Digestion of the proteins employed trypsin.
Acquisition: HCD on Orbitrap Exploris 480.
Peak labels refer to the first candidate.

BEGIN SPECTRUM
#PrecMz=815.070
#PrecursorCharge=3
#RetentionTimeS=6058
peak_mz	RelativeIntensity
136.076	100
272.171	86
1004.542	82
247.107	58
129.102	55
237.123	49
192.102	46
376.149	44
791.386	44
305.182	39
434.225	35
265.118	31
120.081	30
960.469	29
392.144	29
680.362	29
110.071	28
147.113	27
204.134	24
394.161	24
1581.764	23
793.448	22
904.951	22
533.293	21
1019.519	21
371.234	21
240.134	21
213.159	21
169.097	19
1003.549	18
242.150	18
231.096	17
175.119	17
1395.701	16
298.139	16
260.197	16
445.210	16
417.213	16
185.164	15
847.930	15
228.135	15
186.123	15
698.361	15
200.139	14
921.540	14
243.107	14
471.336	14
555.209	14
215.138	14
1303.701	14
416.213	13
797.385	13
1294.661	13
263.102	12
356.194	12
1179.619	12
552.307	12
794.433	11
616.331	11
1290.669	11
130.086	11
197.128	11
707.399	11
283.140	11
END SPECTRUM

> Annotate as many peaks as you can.
120.081 [immonium F], 129.102 [y1-H2O], 130.086 [y1-NH3], 136.076 [immonium Y], 147.113 [y1], 186.123 [y2-H2O], 200.139 [internal NL-CO], 204.134 [y2], 228.135 [internal NL], 231.096 [internal TE], 237.123 [a2], 242.150 [internal LQ], 243.107 [internal QN], 247.107 [b2-H2O], 265.118 [b2], 305.182 [y3], 356.194 [internal LQN], 376.149 [b3-H2O], 394.161 [b3], 416.213 [y4-H2O], 434.225 [y4], 533.293 [y5], 680.362 [y6], 698.361 [y12^2+], 791.386 [y14^2+], 793.448 [y7], 847.930 [y15^2+], 904.951 [y16^2+], 921.540 [y8], 960.469 [y17-NH3^2+], 1179.619 [y10], 1294.661 [y11], 1395.701 [y12], 1581.764 [y14]

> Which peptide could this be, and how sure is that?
{"YTELQNLGETDEEKLFVETGK": "99%"}

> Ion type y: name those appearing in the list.
y1, y2, y3, y4, y5, y6, y7, y8, y10, y11, y12, y14, y15 and y16.

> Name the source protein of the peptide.
Small ribosomal subunit protein mS23 (Mrps23, Q8VE22), residues 103 to 123.

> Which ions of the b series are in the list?
b2 and b3.